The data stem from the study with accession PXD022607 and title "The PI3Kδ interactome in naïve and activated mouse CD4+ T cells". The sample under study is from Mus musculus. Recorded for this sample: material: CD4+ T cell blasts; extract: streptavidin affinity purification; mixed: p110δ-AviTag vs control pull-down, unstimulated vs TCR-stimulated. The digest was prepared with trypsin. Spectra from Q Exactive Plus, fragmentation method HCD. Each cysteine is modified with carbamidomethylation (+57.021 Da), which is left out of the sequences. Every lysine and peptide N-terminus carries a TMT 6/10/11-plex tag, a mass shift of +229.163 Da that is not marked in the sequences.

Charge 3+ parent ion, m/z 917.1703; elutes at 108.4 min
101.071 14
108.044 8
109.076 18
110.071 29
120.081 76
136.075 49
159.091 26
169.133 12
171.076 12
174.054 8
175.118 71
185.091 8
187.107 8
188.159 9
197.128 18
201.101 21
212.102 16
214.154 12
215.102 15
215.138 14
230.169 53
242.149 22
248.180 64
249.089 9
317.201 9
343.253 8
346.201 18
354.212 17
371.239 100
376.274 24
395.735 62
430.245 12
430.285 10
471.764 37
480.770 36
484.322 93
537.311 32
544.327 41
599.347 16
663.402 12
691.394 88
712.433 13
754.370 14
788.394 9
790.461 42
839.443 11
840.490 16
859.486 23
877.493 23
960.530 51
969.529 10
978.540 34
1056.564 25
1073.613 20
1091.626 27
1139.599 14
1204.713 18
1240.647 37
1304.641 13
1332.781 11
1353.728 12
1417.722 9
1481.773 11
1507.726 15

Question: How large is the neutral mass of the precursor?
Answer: 2748.489 Da, i.e. (m/z − 1.00728) × 3.

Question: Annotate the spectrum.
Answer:
- 371.24: y3
- 484.32: y4
- 691.39: b4
- 120.08: imm F
- 175.12: y1
- 230.17: intact tag
- 960.53: b7-H2O
- 790.46: b5
- 544.33: b3
- 1240.65: y11-CH4SO
- 978.54: b7
- 1091.63: b8
- 1056.56: y9
- 859.49: b6-H2O
- 877.49: b6
- 242.15: int. LQ
- 1073.61: b8-H2O
- 197.13: int. PV
- 1204.71: b9
- 354.21: y3-NH3
- 840.49: y7
- 599.35: y5
- 215.14: int. TL
- 101.07: imm Q
- 1139.60: y10-CH4SO
- 712.43: y6
- 1304.64: y11
- 663.40: a4
- 214.15: int. LQ-CO
- 169.13: int. PV-CO
- 1353.73: y12-CH4SO
- 430.29: b2
- 969.53: y8
- 317.20: b1
- 1417.72: y12
- 249.09: int. TM(+15.99)
- 187.11: int. VS

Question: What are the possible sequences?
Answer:
#1 SLNFVSTLLQITM(+15.99)SEQLDLPVR: 99%

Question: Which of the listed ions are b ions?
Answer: b1, b2, b3, b4, b5, b6, b7, b8 and b9.

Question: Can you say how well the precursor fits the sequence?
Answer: The deviation from the calculated m/z of 917.1718 is -1.6 ppm.

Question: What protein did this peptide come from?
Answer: Importin-7 (Ipo7, Q9EPL8), residues 32 to 53.